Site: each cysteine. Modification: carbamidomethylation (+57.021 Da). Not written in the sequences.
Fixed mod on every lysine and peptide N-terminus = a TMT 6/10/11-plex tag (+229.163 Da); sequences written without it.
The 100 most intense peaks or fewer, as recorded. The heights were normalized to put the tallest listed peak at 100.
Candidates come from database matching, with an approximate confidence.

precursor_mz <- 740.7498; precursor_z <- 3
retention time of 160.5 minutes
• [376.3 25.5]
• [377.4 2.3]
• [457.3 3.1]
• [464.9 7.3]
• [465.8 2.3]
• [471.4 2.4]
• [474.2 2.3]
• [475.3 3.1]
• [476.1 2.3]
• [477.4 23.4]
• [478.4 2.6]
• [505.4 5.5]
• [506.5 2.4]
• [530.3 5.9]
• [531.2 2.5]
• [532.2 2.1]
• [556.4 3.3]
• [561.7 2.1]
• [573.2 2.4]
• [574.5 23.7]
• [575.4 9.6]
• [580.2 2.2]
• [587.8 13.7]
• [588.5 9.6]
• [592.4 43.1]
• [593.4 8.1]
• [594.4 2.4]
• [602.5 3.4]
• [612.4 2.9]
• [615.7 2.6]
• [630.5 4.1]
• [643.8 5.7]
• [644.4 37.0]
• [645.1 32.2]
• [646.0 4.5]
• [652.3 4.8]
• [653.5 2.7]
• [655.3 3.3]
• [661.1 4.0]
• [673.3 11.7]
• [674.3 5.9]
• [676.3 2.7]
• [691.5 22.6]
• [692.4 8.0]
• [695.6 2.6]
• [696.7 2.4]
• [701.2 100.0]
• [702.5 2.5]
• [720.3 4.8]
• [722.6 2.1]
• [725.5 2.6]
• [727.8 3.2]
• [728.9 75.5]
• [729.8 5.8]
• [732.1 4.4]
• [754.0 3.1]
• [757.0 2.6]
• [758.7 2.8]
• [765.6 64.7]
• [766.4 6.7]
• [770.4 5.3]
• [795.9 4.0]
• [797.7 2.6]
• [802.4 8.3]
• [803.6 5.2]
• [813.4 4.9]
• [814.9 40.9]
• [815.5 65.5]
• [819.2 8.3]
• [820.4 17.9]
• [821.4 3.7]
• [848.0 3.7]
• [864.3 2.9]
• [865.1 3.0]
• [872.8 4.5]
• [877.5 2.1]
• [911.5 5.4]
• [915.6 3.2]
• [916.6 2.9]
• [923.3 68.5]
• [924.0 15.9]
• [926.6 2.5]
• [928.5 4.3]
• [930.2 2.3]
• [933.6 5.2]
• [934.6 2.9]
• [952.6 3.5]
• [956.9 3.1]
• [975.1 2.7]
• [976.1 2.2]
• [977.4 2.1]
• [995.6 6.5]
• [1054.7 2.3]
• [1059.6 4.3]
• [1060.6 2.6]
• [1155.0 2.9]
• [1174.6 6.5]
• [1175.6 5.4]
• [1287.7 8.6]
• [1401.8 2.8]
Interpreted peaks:
- 376.3: y1 +K
- 477.4: y2 +T
- 592.4: y3 +D
- 691.5: y4 +V
- 820.4: y5 +E
- 933.6: y6 +L
- 457.3: b2 +NI
- 588.5: b3 +M
- 815.5: b5 +IN
- 928.5: b6 +L
- 1059.6: b7 +M
- 1174.6: b8 +D
- 587.8: b8++
- 1287.7: b9 +I
- 644.4: b9++
- 701.2: b10++ +L
- 765.6: b11++ +E
- 814.9: b12++ +V
- 923.3: b14++ +DT
- 574.5: y3-H2O
- 802.4: y5-H2O
- 915.6: y6-H2O
- 911.5: b6-NH3
- 377.4: y1 13C
- 478.4: y2 13C
- 593.4: y3 13C
- 692.4: y4 13C
- 821.4: y5 13C
- 934.6: y6 13C
- 1060.6: b7 13C
- 1175.6: b8 13C
Likeliest peptide: NIMINLMDILEVDTK
Confidence: very strong
PTMs: only the fixed ones
Chemical formula: C92[13C]8H172N20[15N]2O29S2
Calculated mass: 2219.2311 Da
Bond coverage: 12 of 14
Protein's organism: Homo sapiens
Measured neutral mass: 2219.228 Da
Stretches of unproven order: N1-I2, I4-N5

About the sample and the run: Sampled organism(s): Homo sapiens. Protein digestion was performed with trypsin. Run on Orbitrap Fusion Lumos, fragmented with CID. Fragment m/z values are accurate only to about 0.5.